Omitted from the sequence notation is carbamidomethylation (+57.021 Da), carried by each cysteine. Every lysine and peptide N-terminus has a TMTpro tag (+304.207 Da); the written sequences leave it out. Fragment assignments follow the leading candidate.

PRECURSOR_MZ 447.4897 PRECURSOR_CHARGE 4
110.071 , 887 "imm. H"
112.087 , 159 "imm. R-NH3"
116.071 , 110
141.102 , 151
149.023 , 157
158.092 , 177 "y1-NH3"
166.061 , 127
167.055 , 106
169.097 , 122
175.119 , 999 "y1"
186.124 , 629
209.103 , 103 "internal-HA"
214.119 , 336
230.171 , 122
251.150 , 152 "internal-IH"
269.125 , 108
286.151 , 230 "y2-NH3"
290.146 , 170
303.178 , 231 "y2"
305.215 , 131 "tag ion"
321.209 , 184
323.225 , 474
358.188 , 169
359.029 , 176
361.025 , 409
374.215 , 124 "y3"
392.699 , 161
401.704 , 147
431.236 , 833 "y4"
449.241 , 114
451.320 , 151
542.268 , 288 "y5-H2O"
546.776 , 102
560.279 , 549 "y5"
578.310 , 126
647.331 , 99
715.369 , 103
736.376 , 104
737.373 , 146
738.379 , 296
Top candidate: NVIHASDSVEGAQR
Confidence in the match: 90%
Formula: C68[13C]7H124N22[15N]2O26
Error: +0.2 ppm
Bonds covered: 5 of 13
Taxon: Homo sapiens
Stretches of unproven order: N1-V9

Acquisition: The sample comes from Homo sapiens. Protease used: trypsin. Data were collected with HCD fragmentation on Orbitrap Exploris 480.